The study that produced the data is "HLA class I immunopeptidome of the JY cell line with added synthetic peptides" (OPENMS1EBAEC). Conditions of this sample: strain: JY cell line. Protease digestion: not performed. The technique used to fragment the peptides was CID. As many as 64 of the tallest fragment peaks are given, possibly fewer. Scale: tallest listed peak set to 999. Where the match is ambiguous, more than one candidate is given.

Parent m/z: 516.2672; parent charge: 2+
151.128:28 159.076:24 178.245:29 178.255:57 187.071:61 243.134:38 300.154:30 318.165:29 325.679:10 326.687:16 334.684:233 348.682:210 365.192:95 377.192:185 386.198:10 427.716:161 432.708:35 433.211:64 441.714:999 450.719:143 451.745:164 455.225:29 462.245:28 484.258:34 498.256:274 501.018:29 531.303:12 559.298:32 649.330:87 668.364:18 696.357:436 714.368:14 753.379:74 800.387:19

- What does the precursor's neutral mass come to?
  From (m/z − 1.00728) × 2 we get 1030.520 Da.

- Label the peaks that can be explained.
  318.165 y3
455.225 y4
649.330 y6
451.745 y8^2+
714.368 b6
386.198 b7^2+
450.719 b8^2+
243.134 y2-H2O
300.154 y3-H2O
365.192 b3-H2O
462.245 b4-H2O
559.298 b5-H2O
696.357 b6-H2O
348.682 b6-H2O^2+
753.379 b7-H2O
377.192 b7-H2O^2+
441.714 b8-H2O^2+
159.076 int(GE-CO)
187.071 int(GE)

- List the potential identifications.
  EPRPPHGEL
Posterior probability: 99%

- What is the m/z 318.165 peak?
  m/z 318.165 is y3: the last 3 residues (GEL), charge 1+.

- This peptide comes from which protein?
  Thymidylate synthase (TYMS, P04818), residues 23 to 31.

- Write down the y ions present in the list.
  y3, y4, y6 and y8.

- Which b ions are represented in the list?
  b6, b7 and b8.